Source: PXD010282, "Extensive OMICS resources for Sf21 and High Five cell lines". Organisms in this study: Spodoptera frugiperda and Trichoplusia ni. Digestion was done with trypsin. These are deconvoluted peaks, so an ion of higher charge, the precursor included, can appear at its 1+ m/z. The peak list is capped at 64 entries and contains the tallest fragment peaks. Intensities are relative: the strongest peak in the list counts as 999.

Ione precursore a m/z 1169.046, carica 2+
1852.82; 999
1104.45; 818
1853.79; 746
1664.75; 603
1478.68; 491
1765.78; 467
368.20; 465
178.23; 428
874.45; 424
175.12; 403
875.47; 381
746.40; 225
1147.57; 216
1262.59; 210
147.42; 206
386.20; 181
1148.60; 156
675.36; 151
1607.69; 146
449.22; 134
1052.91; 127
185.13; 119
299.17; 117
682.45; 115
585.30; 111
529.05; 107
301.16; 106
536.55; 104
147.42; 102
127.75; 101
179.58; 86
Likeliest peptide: AINSVSTGESEDC[Carbamidomethyl]IQAC[Carbamidomethyl]QLVR [very strong, 99%]
Modified residues: carbamidomethylation on C13 and carbamidomethylation on C17; Theoretical neutral mass: 2336.0737 Da; Matched intensity: 58%; Cleavages seen: 14 of 20; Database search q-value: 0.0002; Protein's organism: Trichoplusia ni; Neutral mass: 2336.077 Da; Residues whose order the peaks leave open: A1-I2, S10-E11, C13-I14, C17-V20
Peak assignments:
1852.82; 999 <y16>
1104.45; 818 <none>
1853.79; 746 <none>
1664.75; 603 <y14>
1478.68; 491 <y12>
1765.78; 467 <y15>
368.20; 465 <b4-H2O>
178.23; 428 <none>
874.45; 424 <y7>
175.12; 403 <y1>
875.47; 381 <none>
746.40; 225 <y6>
1147.57; 216 <y9>
1262.59; 210 <y10>
147.42; 206 <none>
386.20; 181 <b4>
1148.60; 156 <none>
675.36; 151 <y5>
1607.69; 146 <y13>
449.22; 134 <none>
1052.91; 127 <none>
185.13; 119 <b2>
299.17; 117 <b3>
682.45; 115 <none>
585.30; 111 <none>
529.05; 107 <none>
301.16; 106 <none>
536.55; 104 <none>
147.42; 102 <none>
127.75; 101 <none>
179.58; 86 <none>